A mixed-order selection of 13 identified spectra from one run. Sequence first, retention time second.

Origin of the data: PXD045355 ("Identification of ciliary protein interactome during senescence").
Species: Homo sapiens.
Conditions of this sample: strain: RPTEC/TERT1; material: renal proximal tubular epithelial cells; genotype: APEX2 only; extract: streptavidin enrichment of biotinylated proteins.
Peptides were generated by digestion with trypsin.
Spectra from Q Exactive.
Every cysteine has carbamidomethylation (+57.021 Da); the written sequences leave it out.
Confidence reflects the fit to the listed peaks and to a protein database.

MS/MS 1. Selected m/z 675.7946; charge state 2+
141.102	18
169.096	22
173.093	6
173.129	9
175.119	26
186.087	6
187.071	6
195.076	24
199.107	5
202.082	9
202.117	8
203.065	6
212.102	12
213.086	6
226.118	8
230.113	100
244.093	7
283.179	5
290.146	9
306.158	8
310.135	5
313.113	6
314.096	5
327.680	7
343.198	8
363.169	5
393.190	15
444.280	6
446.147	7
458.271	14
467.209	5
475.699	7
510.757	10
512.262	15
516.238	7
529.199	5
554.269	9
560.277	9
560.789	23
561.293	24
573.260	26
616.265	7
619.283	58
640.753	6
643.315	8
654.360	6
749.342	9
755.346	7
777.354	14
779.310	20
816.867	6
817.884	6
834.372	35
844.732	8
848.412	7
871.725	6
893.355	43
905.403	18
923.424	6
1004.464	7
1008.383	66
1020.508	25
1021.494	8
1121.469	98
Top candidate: TQLDNCPESMR
Reliability: 99%
What each peak is: 175.119 y1, 306.158 y2, 393.190 y3, 619.283 y5, 779.310 y6, 893.355 y7, 1008.383 y8, 1121.469 y9, 230.113 b2, 343.198 b3, 616.265 y10-H2O++, 212.102 b2-H2O, 213.086 b2-NH3, 202.117 a2
Probably co-isolated: DSQDAGGFGPEDR, 2+, precursor 675.78. Ions: 203.065 b2, 290.146 y2, 446.147 b4, 516.238 y4, 573.260 y5, 777.354 y7, 834.372 y8, 905.403 y9
Recorded at 37.1 min

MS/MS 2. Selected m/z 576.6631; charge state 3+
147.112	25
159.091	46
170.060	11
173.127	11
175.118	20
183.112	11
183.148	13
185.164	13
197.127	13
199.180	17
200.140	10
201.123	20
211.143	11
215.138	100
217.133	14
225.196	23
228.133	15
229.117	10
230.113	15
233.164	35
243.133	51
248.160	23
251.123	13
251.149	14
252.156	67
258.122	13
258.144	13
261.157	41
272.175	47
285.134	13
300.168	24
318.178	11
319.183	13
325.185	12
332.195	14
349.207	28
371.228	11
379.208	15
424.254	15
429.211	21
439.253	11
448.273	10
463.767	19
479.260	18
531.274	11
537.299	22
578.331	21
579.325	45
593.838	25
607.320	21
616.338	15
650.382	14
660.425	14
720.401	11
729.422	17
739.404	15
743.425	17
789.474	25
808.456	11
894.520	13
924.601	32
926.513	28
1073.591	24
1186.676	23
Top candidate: LEWIIFHEVLVTTK
Reliability: 99%
What each peak is: 147.112 y1, 248.160 y2, 349.207 y3, 448.273 y4, 660.425 y6, 789.474 y7, 463.767 y8++, 1073.591 y9, 537.299 y9++, 1186.676 y10, 593.838 y10++, 650.382 y11++, 743.425 y12++, 243.133 b2, 429.211 b3, 272.175 y5-H2O++, 215.138 a2, 173.127 internal VT-CO, 183.112 internal VT-H2O, 201.123 internal VT, 229.117 internal EV, 233.164 internal IF-CO, 261.157 internal IF, 285.134 internal FH, 300.168 internal WI, 479.260 internal HEVL, 159.091 Imm-W
Recorded at 91.7 min

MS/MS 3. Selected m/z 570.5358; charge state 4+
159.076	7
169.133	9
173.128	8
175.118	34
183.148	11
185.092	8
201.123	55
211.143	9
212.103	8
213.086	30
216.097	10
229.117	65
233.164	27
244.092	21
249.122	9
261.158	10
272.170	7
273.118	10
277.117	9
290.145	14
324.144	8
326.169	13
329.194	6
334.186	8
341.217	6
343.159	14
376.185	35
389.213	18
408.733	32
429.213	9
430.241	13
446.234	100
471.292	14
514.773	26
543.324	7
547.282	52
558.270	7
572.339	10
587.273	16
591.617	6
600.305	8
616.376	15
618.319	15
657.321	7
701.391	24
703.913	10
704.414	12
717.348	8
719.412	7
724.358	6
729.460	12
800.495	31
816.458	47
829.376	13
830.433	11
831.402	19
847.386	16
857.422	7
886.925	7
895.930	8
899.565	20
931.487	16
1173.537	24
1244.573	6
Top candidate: VEFLPVHWHSSLGGDATGVDR
Reliability: 99%
What each peak is: 175.118 y1, 290.145 y2, 389.213 y3, 446.234 y4, 547.282 y5, 618.319 y6, 847.386 y9, 895.930 y17++, 229.117 b2, 376.185 b3, 831.402 b15++, 273.118 y2-NH3, 600.305 y6-H2O, 829.376 y9-H2O, 886.925 y17-H2O++, 201.123 a2, 159.076 internal TG, 183.148 internal LP-CO, 211.143 internal LP, 233.164 internal FL-CO, 244.092 internal GDA, 249.122 internal EF-CO, 261.158 internal FL, 277.117 internal EF, 324.144 internal HW, 334.186 internal PVH, 343.159 internal LGGD, 657.321 internal PVHWH
Recorded at 69.5 min

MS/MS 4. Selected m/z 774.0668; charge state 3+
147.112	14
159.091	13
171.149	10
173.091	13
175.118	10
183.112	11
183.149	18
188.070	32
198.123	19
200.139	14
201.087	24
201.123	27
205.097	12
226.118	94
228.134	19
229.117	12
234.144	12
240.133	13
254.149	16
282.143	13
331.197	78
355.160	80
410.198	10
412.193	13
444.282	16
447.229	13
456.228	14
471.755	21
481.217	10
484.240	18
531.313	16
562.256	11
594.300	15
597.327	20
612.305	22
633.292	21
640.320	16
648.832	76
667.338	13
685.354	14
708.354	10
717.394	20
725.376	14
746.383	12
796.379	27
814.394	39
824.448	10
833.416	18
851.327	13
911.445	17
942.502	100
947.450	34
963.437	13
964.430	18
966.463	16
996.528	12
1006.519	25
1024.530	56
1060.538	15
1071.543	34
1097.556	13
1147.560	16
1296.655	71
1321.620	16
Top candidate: EAVQKEEPIPQEPQWSLPSK
Reliability: 99%
What each peak is: 147.112 y1, 234.144 y2, 331.197 y3, 444.282 y4, 531.313 y5, 717.394 y6, 942.502 y8, 471.755 y8++, 1071.543 y9, 1296.655 y11, 648.832 y11++, 201.087 b2, 685.354 b6, 814.394 b7, 911.445 b8, 456.228 b8++, 1024.530 b9, 640.320 y11-NH3++, 282.143 b3-H2O, 410.198 b4-H2O, 667.338 b6-H2O, 796.379 b7-H2O, 1006.519 b9-H2O, 173.091 a2, 996.528 a9, 183.112 internal SL-H2O, 198.123 internal PQ-CO, 200.139 internal VQ-CO, 201.123 internal SL, 226.118 internal PQ, 228.134 internal VQ, 355.160 internal PQE, 484.240 internal KEEP, 159.091 Imm-W
Recorded at 62.2 min

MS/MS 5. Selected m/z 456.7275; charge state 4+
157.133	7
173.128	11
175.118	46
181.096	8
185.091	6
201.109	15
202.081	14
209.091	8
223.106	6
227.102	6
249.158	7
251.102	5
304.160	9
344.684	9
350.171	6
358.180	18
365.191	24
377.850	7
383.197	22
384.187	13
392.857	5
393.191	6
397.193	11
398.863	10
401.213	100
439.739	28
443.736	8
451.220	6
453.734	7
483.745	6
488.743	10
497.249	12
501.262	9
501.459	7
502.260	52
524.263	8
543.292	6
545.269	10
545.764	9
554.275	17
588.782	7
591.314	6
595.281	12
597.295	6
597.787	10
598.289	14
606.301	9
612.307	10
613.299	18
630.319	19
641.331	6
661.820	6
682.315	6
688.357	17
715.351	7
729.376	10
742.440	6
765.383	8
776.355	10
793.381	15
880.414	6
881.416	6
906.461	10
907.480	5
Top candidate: KREESYLSNSQTPER
Reliability: 99%
What each peak is: 175.118 y1, 304.160 y2, 401.213 y3, 201.109 y3++, 502.260 y4, 543.292 b4, 630.319 b5, 793.381 b6, 397.193 b6++, 906.461 b7, 453.734 b7++, 497.249 b8++, 554.275 b9++, 597.787 b10++, 398.863 b10+++, 661.820 b11++, 383.197 y3-H2O, 384.187 y3-NH3, 350.171 y6-H2O++, 612.307 b5-H2O, 613.299 b5-NH3, 776.355 b6-NH3, 488.743 b8-NH3++, 545.269 b9-H2O++, 545.764 b9-NH3++, 588.782 b10-H2O++, 765.383 a6, 202.081 internal SN, 209.091 internal PE-H2O, 223.106 internal SY-CO, 227.102 internal PE, 251.102 internal SY, 451.220 internal SYLS, 598.289 b10++ isotope
Recorded at 30.8 min

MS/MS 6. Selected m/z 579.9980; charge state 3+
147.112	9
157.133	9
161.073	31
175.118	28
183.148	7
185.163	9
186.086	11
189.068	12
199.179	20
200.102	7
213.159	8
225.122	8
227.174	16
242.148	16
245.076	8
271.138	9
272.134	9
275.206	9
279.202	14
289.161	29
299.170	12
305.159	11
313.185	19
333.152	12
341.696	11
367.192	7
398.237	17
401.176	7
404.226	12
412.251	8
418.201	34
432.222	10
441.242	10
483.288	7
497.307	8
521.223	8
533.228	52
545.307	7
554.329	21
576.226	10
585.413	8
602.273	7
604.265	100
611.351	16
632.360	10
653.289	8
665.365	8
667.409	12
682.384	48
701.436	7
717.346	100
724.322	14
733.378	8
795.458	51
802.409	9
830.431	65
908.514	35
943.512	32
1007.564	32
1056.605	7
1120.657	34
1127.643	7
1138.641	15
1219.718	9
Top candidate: LQAVQAAILLLADENR
Reliability: 99%
What each peak is: 175.118 y1, 289.161 y2, 418.201 y3, 533.228 y4, 604.265 y5, 717.346 y6, 830.431 y7, 943.512 y8, 1056.605 y9, 1127.643 y10, 242.148 b2, 313.185 b3, 412.251 b4, 611.351 b6, 682.384 b7, 795.458 b8, 272.134 y2-NH3, 401.176 y3-NH3, 225.122 b2-NH3, 665.365 b7-NH3, 199.179 internal IL-CO, 200.102 internal QA, 227.174 internal IL, 245.076 internal DE, 271.138 internal QAA, 299.170 internal QAV
Probably co-isolated: GMGGAFVLVLYDEIKK, 3+, precursor 580.65. Ions: 147.112 y1, 189.068 b2, 275.206 y2, 632.360 y5, 1007.564 y8, 1120.657 y9, 1219.718 y10
Recorded at 97.1 min

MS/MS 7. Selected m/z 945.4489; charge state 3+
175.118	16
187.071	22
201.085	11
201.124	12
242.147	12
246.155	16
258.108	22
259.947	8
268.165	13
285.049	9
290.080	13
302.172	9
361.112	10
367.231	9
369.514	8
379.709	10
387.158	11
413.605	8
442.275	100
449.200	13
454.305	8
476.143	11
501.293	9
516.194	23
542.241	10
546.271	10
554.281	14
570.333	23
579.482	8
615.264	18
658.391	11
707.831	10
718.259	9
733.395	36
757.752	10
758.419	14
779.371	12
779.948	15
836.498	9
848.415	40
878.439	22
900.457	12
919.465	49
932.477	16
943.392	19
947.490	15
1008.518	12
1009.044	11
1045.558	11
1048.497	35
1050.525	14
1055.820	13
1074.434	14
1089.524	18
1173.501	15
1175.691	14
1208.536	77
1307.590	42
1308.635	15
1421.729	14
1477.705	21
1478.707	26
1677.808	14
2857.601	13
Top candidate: DAAEEVAQEMVALGLVCEADYQPVAR
Reliability: 99%
What each peak is: 175.118 y1, 246.155 y2, 442.275 y4, 570.333 y5, 733.395 y6, 848.415 y7, 919.465 y8, 1048.497 y9, 1208.536 y10, 1307.590 y11, 1477.705 y13, 187.071 b2, 258.108 b3, 516.194 b5, 615.264 b6, 943.392 b9, 1074.434 b10, 1173.501 b11, 201.085 internal AE, 242.147 internal ALG, 268.165 internal PVA, 290.080 internal CE, 476.143 internal CEAD, 1478.707 y13 isotope
Recorded at 102.0 min

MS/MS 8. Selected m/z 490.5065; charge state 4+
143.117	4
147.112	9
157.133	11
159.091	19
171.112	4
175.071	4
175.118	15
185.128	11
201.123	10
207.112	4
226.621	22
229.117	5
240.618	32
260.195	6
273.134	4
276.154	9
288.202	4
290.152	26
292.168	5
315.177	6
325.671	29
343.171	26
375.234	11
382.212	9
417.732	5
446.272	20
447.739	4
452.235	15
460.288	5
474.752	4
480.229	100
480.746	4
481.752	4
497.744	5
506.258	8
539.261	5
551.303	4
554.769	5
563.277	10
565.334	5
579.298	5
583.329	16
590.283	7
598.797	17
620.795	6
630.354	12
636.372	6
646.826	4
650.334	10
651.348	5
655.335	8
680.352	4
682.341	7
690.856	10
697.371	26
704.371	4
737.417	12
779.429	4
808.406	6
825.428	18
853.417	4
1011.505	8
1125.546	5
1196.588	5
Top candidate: RGEHVALANWQNHASLR
Reliability: 99%
What each peak is: 175.118 y1, 288.202 y2, 375.234 y3, 446.272 y4, 583.329 y5, 292.168 y5++, 697.371 y6, 825.428 y7, 1011.505 y8, 506.258 y8++, 1125.546 y9, 563.277 y9++, 1196.588 y10, 598.797 y10++, 655.335 y11++, 690.856 y12++, 343.171 b3, 480.229 b4, 240.618 b4++, 579.298 b5, 290.152 b5++, 650.334 b6, 325.671 b6++, 382.212 b7++, 417.732 b8++, 474.752 b9++, 808.406 y7-NH3, 497.744 y8-NH3++, 554.769 y9-NH3++, 590.283 y10-NH3++, 646.826 y11-NH3++, 682.341 y12-NH3++, 315.177 a3, 452.235 a4, 551.303 a5, 143.117 internal VA-CO, 157.133 internal AL-CO, 171.112 internal VA, 185.128 internal AL, 201.123 internal SL, 159.091 Imm-W
Recorded at 46.6 min

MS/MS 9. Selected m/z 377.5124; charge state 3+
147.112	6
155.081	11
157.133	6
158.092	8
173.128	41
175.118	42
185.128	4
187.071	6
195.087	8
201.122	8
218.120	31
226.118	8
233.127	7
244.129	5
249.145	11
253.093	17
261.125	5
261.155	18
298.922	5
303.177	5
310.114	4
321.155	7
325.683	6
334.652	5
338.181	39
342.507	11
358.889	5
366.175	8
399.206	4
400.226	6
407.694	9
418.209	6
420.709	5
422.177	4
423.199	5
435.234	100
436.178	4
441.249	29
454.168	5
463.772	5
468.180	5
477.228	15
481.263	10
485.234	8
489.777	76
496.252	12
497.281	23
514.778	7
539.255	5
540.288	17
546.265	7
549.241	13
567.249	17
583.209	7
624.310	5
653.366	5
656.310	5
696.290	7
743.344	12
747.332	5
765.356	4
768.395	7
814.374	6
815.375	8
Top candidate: LDHGSGEPYR
Reliability: 99%
What each peak is: 175.118 y1, 338.181 y2, 435.234 y3, 218.120 y3++, 765.356 y7, 366.175 b3, 423.199 b4, 567.249 b6, 696.290 b7, 158.092 y1-NH3, 321.155 y2-NH3, 418.209 y3-NH3, 546.265 y4-H2O, 747.332 y7-H2O, 549.241 b6-H2O, 201.122 a2, 539.255 a6, 310.114 internal DHG
Recorded at 24.9 min

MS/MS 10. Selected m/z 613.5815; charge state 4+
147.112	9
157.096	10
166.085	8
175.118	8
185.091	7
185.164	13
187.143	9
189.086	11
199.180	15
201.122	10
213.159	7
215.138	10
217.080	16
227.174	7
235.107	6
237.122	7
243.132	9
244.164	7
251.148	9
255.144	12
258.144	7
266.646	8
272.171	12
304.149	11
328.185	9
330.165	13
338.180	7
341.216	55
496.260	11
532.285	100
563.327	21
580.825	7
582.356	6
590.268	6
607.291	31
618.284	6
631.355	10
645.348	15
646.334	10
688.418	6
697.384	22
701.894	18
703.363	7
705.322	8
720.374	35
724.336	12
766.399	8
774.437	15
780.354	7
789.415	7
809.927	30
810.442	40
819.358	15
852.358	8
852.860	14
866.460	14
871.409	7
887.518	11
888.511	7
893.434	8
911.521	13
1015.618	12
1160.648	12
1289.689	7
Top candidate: LHNNQLISELESSVIKLEEQK
Reliability: 99%
What each peak is: 147.112 y1, 646.334 y5, 774.437 y6, 887.518 y7, 1160.648 y10, 580.825 y10++, 1289.689 y11, 645.348 y11++, 701.894 y12++, 809.927 y14++, 866.460 y15++, 251.148 b2, 607.291 b5, 304.149 b5++, 720.374 b6, 258.144 y2-NH3, 590.268 b5-NH3, 330.165 internal ISE
Recorded at 93.9 min

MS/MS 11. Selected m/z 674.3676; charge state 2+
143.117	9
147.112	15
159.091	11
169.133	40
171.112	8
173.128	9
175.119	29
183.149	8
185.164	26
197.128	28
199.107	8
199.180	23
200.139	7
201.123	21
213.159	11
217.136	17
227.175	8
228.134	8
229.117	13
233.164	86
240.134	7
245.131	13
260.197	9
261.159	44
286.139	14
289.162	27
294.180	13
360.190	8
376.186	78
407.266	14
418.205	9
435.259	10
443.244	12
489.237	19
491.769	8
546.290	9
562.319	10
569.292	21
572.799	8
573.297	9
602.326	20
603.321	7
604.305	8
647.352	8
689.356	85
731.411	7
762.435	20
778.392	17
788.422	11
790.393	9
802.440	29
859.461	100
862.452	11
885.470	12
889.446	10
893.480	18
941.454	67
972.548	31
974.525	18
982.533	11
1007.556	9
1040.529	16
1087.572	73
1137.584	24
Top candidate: FLDLGISIAENR
Reliability: 99%
What each peak is: 175.119 y1, 289.162 y2, 418.205 y3, 489.237 y4, 602.326 y5, 689.356 y6, 802.440 y7, 859.461 y8, 972.548 y9, 1087.572 y10, 261.159 b2, 376.186 b3, 546.290 b5, 233.164 a2, 143.117 internal LG-CO, 171.112 internal LG, 173.128 internal IS-CO, 201.123 internal IS, 229.117 internal LD, 286.139 internal DLG
Recorded at 80.5 min

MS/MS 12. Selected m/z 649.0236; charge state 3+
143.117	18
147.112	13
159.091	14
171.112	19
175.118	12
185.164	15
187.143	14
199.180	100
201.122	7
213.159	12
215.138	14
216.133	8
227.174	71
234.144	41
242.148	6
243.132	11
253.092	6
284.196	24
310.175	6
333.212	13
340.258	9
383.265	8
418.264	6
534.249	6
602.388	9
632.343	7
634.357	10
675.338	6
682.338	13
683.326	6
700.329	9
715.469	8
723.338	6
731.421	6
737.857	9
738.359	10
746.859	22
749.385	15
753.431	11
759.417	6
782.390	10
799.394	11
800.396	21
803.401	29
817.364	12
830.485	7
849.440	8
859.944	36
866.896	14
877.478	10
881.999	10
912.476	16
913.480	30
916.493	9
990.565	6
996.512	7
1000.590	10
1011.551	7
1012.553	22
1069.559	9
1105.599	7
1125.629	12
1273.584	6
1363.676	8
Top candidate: LLLLEEEDLKDMGIVSK
Reliability: 99%
What each peak is: 147.112 y1, 234.144 y2, 333.212 y3, 634.357 y6, 749.385 y7, 877.478 y8, 990.565 y9, 1105.599 y10, 1363.676 y12, 682.338 y12++, 746.859 y13++, 803.401 y14++, 859.944 y15++, 916.493 y16++, 227.174 b2, 340.258 b3, 216.133 y2-H2O, 215.138 y4-NH3++, 737.857 y13-H2O++, 199.180 a2, 185.164 internal IV-CO, 213.159 internal IV, 243.132 internal LE, 738.359 y13-H2O++ isotope
Probably co-isolated: AVIVLVENFYK, 2+, precursor 647.87. Ions: 171.112 b2, 284.196 b3, 310.175 y2, 383.265 b4, 700.329 y5, 799.394 y6, 912.476 y7, 1011.551 y8
Recorded at 82.2 min

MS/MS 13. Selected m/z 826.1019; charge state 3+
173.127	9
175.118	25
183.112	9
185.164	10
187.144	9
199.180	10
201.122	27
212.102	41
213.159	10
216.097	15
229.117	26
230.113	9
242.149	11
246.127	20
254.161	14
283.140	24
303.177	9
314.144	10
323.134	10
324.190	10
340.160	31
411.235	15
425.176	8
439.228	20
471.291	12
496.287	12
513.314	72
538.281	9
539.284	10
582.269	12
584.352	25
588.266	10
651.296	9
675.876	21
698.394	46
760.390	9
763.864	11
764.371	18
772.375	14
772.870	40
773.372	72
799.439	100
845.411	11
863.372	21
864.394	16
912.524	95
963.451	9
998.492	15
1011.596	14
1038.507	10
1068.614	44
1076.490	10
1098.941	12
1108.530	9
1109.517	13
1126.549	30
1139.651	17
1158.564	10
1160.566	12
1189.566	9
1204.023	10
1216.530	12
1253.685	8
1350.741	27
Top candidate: EVLSQGQQQGAPNAGVITNAPLQR
Reliability: 99%
What each peak is: 175.118 y1, 303.177 y2, 513.314 y4, 584.352 y5, 698.394 y6, 799.439 y7, 912.524 y8, 1011.596 y9, 1068.614 y10, 1139.651 y11, 1253.685 y12, 1350.741 y13, 675.876 y13++, 229.117 b2, 998.492 b9, 1126.549 b11, 496.287 y4-NH3, 324.190 b3-H2O, 539.284 b5-H2O, 1108.530 b11-H2O, 1109.517 b11-NH3, 201.122 a2, 185.164 internal VL-CO, 212.102 internal PN, 213.159 internal VL, 216.097 internal SQ, 242.149 internal LQ, 283.140 internal APN, 314.144 internal QGQ, 340.160 internal GAPN, 439.228 internal PNAGV
Recorded at 56.8 min